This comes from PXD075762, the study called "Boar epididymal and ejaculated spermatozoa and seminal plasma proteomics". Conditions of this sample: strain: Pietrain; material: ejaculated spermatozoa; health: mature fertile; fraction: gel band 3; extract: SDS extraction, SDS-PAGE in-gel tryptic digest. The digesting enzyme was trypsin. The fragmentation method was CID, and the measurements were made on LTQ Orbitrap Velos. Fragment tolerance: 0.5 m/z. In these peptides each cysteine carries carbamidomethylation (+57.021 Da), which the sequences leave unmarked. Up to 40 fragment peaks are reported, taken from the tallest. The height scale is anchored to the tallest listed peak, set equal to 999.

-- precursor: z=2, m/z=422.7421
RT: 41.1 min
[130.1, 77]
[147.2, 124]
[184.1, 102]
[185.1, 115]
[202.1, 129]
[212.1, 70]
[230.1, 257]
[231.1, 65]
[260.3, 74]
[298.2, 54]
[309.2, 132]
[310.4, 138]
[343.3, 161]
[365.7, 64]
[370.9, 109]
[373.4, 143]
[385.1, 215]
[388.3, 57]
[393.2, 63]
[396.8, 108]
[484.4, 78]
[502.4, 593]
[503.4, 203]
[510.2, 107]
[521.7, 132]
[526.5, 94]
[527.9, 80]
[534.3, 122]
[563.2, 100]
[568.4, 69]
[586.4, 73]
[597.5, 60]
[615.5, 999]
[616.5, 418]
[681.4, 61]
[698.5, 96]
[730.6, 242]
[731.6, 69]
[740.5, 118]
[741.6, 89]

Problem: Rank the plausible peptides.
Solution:
- NDIELLK	firm

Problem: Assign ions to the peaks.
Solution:
y1 147.2
a2 202.1
b2-H2O 212.1
b2 230.1
y2 260.3
b3 343.3
y3 373.4
y4-H2O 484.4
y4 502.4
y4 M+1 503.4
b5-NH3 568.4
y5-H2O 597.5
y5 615.5
y5 M+1 616.5
b6-NH3 681.4
b6 698.5
y6 730.6
y6 M+1 731.6

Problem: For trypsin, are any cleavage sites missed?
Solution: None were missed.

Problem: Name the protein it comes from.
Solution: Cilia- and flagella-associated protein 57 (A0A480RX35), residues 915 to 921 (other genes whose proteins hold it: 21).

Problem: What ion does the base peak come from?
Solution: That peak, m/z 615.5, is y5: the last 5 residues (IELLK), charge 1+.